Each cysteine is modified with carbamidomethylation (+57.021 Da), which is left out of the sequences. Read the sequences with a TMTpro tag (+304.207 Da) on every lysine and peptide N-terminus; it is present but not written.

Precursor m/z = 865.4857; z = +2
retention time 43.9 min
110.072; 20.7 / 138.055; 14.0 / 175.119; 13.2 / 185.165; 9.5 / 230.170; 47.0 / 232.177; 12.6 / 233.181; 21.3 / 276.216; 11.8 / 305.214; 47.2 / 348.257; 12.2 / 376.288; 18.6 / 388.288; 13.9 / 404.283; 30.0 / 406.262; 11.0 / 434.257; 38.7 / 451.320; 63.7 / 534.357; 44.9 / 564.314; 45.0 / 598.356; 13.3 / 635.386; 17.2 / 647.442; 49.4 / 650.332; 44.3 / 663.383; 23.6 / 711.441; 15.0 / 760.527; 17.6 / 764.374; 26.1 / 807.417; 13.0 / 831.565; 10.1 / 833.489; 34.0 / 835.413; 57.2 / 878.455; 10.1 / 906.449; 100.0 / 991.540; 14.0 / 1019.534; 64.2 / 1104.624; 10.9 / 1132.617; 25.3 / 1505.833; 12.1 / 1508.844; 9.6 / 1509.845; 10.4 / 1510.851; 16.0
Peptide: ETDNAAIIM(ox)K (99%)
Mods: oxidation on M9
Explained intensity: 66%
Bonds covered: 8 of 9
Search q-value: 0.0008
Organism: Homo sapiens
Residues the ladder does not order: T2-D3
Matched peaks: 451.320 = y1, 598.356 = y2, 711.441 = y3, 434.257 = b1, 650.332 = b3, 764.374 = b4, 835.413 = b5, 906.449 = b6, 1019.534 = b7, 1132.617 = b8, 534.357 = y2-CH4SO, 647.442 = y3-CH4SO, 760.527 = y4-CH4SO, 831.565 = y5-CH4SO, 406.262 = a1, 807.417 = a5, 878.455 = a6, 991.540 = a7, 1104.624 = a8, 833.489 = p-CH4SO²⁺, 305.214 = cleaved tag

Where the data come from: Sample origin: Homo sapiens. Experimental condition: strain: PC3; fraction: 7. enzyme=trypsin. Instrument: Q Exactive, HCD.